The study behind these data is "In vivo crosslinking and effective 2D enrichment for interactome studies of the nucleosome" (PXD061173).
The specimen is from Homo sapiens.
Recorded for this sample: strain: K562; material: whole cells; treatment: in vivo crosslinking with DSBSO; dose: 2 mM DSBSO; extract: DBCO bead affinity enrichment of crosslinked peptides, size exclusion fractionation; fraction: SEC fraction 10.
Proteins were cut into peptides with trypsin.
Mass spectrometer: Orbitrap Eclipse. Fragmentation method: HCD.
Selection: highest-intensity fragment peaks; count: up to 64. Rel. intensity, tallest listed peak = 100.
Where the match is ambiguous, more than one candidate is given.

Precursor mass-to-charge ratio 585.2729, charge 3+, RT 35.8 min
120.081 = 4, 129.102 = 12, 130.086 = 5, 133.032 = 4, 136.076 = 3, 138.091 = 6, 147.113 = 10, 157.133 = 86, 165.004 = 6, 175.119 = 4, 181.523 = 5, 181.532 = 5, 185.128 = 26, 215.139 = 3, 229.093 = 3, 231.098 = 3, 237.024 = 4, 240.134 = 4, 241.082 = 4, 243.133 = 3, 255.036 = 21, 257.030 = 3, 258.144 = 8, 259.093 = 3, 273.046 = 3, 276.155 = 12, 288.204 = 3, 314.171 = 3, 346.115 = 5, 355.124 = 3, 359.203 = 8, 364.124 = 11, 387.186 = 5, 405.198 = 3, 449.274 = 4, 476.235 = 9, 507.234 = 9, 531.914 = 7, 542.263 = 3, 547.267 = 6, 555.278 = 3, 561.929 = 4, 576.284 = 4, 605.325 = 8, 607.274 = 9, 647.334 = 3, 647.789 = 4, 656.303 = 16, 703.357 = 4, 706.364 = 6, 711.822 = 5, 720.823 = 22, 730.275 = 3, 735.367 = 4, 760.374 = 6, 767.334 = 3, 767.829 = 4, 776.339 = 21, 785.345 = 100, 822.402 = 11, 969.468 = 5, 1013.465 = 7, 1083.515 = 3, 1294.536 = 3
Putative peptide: AIEENNNFSKMAEEK
Confidence: likely
Other candidates: ALEENNNFSKMAEEK [long shot]
Fragment matches, assuming the first: 120.081 [immonium F], 129.102 [y1-H2O+], 130.086 [y1-NH3+], 147.113 [y1+], 157.133 [a2+], 185.128 [b2+], 215.139 [internal IE-CO], 229.093 [internal NN], 231.098 [internal EE-CO], 241.082 [internal EE-H2O], 243.133 [internal IE], 258.144 [y2-H2O+], 259.093 [internal EE], 276.155 [y2+], 314.171 [b3+], 387.186 [y3-H2O+], 405.198 [y3+], 476.235 [y4+], 542.263 [y9++], 607.274 [y5+], 647.789 [y11-NH3++], 656.303 [y11++], 711.822 [y12-H2O++], 720.823 [y12++], 735.367 [y6+], 767.334 [b7-H2O+], 776.339 [y13-H2O++], 785.345 [b7+], 822.402 [y7+], 969.468 [y8+], 1083.515 [y9+]